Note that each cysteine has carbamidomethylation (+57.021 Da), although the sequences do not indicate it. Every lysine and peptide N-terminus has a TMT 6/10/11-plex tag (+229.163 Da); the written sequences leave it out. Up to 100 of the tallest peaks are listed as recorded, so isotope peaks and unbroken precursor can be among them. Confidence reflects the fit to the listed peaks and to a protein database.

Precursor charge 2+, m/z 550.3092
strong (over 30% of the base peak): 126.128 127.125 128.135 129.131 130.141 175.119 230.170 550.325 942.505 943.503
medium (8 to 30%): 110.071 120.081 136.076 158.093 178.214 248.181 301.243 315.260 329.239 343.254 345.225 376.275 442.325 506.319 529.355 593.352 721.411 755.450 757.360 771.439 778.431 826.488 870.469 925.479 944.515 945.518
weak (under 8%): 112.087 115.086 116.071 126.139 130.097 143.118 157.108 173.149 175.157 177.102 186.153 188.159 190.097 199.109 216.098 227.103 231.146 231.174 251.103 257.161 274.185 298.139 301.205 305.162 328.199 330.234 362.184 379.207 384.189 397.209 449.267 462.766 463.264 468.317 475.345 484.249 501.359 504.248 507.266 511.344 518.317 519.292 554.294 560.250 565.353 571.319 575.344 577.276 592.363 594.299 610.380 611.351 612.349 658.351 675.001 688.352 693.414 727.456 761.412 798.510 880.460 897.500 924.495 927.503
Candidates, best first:
  LYSQGFR (confidence 99%)
Chemical formula: C48[13C]4H79N12[15N]O13
Theoretical neutral mass: 1098.6025 Da
Mass error: +1.2 ppm
Intensity explained: 56%
Bonds covered: 6 of 6
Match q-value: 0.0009
Observed mass: 1098.604 Da
Peptide ends: one end was not made by the enzyme
Order not fixed by the main ion series: none
What each peak is:
* 112.087 = immonium R-NH3
* 120.081 = immonium F
* 126.128 = reporter ion
* 127.125 = reporter ion
* 128.135 = reporter ion
* 129.131 = reporter ion
* 130.141 = reporter ion
* 136.076 = immonium Y
* 157.108 = y1-H2O
* 158.093 = y1-NH3
* 175.119 = y1
* 230.170 = whole tag
* 231.174 = whole tag isotope
* 305.162 = y2-NH3
* 315.260 = a1
* 343.254 = b1
* 362.184 = y3-NH3
* 379.207 = y3
* 506.319 = b2
* 507.266 = y4
* 565.353 = a3
* 575.344 = b3-H2O
* 577.276 = y5-NH3
* 593.352 = b3
* 594.299 = y5
* 693.414 = a4
* 721.411 = b4
* 757.360 = y6
* 761.412 = b5-NH3
* 778.431 = b5

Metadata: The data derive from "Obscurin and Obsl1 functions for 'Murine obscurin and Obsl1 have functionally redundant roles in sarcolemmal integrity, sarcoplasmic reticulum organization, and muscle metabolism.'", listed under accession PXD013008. The biological material was derived from Mus musculus. Cleaved with trypsin. Peptides were fragmented with HCD and the spectra were recorded on LTQ Orbitrap Elite.